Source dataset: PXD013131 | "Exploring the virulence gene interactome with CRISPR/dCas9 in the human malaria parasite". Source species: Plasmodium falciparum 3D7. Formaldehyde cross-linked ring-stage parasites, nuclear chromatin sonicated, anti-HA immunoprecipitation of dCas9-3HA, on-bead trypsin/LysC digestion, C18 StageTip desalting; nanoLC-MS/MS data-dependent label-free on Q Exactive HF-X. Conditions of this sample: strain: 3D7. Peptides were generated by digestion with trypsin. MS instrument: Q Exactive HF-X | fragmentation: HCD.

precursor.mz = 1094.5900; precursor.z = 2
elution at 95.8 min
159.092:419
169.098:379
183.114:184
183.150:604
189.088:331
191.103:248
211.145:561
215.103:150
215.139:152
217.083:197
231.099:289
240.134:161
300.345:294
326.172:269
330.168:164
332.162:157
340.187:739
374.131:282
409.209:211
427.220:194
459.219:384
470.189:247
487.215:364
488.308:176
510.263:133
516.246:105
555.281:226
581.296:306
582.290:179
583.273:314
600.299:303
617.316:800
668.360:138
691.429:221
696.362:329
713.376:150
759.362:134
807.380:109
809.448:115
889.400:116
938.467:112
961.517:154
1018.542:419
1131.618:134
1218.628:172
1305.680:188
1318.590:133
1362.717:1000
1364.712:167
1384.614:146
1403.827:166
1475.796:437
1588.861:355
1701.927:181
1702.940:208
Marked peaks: 488.308 y4; 961.517 y9; 1018.542 y10 +G; 1131.618 y11 +I; 1305.680 y13 +SS; 1362.717 y14 +G; 1475.796 y15 +L; 1588.861 y16 +L; 374.131 b4; 487.215 b5 +I; 600.299 b6 +I; 713.376 b7 +L; 470.189 b5-NH3; 582.290 b6-H2O; 583.273 b6-NH3; 696.362 b7-NH3; 809.448 b8-NH3; 459.219 a5; 330.168 internal SIE
Sequences that fit:
* NSDGIILLGSSIGGSSIEDIIK 90%
Modified residues: none
Monoisotopic mass: 2187.1634 Da
Backbone bonds with an ion: 10 of 21
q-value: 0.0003
Source protein: Succinate--CoA ligase [ADP-forming] subunit beta, mitochondrial (PF3D7_1431600, Q8ILE9)
Protein positions: 178-199
Neutral mass: 2187.165 Da